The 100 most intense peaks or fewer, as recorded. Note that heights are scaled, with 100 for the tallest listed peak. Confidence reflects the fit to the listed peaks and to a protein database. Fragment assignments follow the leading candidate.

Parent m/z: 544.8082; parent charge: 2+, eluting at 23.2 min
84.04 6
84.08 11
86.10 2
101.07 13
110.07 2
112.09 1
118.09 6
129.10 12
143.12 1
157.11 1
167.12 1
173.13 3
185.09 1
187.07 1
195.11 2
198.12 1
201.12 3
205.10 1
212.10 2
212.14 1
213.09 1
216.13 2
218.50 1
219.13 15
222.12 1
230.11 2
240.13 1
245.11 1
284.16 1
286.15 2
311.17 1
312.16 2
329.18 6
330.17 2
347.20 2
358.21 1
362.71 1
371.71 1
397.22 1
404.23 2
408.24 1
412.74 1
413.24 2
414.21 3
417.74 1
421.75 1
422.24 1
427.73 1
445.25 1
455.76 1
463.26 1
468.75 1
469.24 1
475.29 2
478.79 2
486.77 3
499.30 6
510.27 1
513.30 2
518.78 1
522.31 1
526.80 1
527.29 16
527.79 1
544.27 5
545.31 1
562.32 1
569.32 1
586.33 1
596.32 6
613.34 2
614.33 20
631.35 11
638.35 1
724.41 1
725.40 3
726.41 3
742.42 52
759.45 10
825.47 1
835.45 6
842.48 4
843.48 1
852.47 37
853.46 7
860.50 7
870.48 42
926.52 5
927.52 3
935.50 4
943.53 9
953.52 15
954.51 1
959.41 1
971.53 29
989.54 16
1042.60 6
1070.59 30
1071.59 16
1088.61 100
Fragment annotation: 118.09: y1+, 219.13: y2+, 347.20: y3+, 475.29: y4+, 562.32: y5+, 286.15: b2+, 414.21: b3+, 527.29: b4+, 614.33: b5+, 742.42: b6+, 371.71: b6++, 870.48: b7+, 971.53: b8+, 201.12: y2-H2O+, 329.18: y3-H2O+, 330.17: y3-NH3+, 510.27: b4-NH3+, 596.32: b5-H2O+, 724.41: b6-H2O+, 725.40: b6-NH3+, 362.71: b6-H2O++, 852.47: b7-H2O+, 853.46: b7-NH3+, 953.52: b8-H2O+, 954.51: b8-NH3+, 499.30: a4+, 586.33: a5+, 842.48: a7+, 943.53: a8+, 1088.61: prec+, 198.12: internal SK-H2O, 212.10: internal QT-H2O, 216.13: internal SK, 230.11: internal QT, 358.21: internal KQT, 84.04: imm. E-H2O, 84.08: imm. K-NH3, 86.10: imm. L/I, 101.07: imm. Q, 112.09: imm. R-NH3, 843.48: a7+ M+1
Peptide call: REQLSKQTV, probability 99%
Modified residues: none | Bonds covered: 7 of 8

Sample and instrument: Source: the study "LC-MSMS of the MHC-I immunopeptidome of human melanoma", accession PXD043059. Organism(s): Homo sapiens. Conditions of this sample: extract: MHC class I immunoprecipitated peptides. The peptides were measured without protease digestion. The measurements were made on orbitrap.